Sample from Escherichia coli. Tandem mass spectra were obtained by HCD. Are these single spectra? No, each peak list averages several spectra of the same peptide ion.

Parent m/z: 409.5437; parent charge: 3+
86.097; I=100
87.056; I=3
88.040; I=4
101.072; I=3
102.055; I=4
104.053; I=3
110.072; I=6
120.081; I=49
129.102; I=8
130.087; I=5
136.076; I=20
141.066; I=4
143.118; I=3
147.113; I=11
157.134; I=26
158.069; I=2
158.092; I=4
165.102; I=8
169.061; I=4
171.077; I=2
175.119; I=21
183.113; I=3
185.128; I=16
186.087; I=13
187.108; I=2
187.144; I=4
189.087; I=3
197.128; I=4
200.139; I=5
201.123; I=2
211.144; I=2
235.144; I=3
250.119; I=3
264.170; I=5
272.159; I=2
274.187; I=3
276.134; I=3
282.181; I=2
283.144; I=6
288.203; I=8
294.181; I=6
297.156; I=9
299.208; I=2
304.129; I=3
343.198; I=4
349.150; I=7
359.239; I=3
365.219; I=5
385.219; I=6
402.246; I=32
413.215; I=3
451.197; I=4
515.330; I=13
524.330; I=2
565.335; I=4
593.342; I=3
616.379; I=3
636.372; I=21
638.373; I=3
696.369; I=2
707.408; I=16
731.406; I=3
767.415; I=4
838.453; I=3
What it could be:
#1 ANYFN[Deamidated]TLNLR, 99%
Mods: deamidation on N5 | Formula: C55H83N15O17 | Calculated mass: 1225.6091 Da | Intensity explained: 53% | Source protein: Ketol-acid reductoisomerase (NADP(+)) (ilvC, P05793) | Position in protein: 2-11 | Taxon: Escherichia coli | Residues whose order the peaks leave open: A1-N2
Peak assignments: imm L/I (86.097), imm F (120.081), y3 (402.246), y1 (175.119), imm Y (136.076), b2 (186.087), y4 (515.330), y2 (288.203), b3 (349.150), y3-17 (385.219), b2-17 (169.061), a2 (158.092), imm N (87.056), y6 (731.406), y5 (616.379)